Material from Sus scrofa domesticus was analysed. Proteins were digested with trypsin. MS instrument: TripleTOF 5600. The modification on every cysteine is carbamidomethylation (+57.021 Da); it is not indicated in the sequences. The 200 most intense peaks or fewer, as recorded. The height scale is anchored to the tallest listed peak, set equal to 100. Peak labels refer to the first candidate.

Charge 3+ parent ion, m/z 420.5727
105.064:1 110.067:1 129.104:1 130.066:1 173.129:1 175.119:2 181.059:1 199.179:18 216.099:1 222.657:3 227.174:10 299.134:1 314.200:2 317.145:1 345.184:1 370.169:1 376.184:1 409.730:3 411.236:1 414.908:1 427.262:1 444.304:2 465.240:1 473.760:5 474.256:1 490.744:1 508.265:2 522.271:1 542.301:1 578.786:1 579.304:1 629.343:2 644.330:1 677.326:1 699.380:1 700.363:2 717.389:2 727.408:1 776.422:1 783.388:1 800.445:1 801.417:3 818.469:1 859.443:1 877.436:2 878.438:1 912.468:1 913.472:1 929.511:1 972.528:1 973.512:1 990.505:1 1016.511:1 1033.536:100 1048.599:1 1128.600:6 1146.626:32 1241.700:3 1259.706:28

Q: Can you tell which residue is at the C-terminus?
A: Residue: arginine (R).

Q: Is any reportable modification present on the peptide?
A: No, there is none to report.

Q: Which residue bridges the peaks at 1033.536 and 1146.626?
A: The separation is 113.090, consistent with leucine or isoleucine (L/I) at residue mass 113.084.

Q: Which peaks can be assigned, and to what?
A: 175.12 y1, 199.18 a2, 216.10 int(SQ), 222.66 y3 2+, 227.17 b2, 299.13 int(SQT-H2O), 317.15 int(SQT), 345.18 y9 3+, 409.73 y7 2+, 444.30 y3, 465.24 y8-NH3 2+, 473.76 y8 2+, 508.27 y9-H2O 2+, 542.30 y4-NH3, 629.34 y5-NH3, 699.38 y6-H2O, 700.36 y6-NH3, 717.39 y6, 800.45 y7-H2O, 801.42 y7-NH3, 912.47 b9-NH3, 913.47 b9-NH3 isotope, 929.51 b9, 1016.51 y9-NH3, 1033.54 y9, 1128.60 y10-H2O, 1146.63 y10, 1259.71 precursor

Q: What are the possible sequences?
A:
1. ILSQTASDLRR (99%)